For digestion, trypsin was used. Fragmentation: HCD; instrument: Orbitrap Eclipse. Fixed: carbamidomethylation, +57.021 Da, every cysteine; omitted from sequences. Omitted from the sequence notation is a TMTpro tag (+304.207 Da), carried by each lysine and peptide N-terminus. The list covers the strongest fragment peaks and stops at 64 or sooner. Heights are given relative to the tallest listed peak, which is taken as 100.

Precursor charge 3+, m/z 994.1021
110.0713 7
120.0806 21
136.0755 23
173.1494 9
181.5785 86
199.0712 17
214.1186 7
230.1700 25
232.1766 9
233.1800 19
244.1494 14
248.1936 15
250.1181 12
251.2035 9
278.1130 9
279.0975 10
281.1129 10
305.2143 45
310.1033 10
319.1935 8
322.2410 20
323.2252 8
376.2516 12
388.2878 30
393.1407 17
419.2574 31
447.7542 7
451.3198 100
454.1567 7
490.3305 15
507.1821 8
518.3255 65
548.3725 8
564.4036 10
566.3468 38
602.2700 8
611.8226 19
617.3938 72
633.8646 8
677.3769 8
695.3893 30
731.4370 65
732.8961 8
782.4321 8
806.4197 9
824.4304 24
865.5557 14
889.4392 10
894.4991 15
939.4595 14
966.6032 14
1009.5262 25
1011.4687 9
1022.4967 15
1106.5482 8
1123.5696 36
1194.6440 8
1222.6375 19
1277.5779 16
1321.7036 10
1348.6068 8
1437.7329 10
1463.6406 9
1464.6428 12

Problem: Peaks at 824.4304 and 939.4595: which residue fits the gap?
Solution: gap=115.0291; residue=aspartate (D); residue mass=115.0269

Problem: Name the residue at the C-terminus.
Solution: Lysine (K)

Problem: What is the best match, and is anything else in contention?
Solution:
1. NVVNYDNVVDAGS[+79.9663]ET[+79.9663]DEEDK, 99%

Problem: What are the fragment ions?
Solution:
  451.3198 y1
  566.3468 y2
  695.3893 y3
  824.4304 y4
  939.4595 y5
  419.2574 b1
  518.3255 b2
  617.3938 b3
  731.4370 b4
  894.4991 b5
  1009.5262 b6
  1123.5696 b7
  1222.6375 b8
  1321.7036 b9
  677.3769 y3-H2O
  806.4197 y4-H2O
  1022.4967 y6-H3PO4
  1106.5482 b7-NH3
  490.3305 a2
  1194.6440 a8
  214.1186 internal VN
  250.1181 internal NY-CO
  278.1130 internal NY
  279.0975 internal YD
  393.1407 internal NYD
  507.1821 internal NYDN
  136.0755 immonium Y
  305.2143 tag ion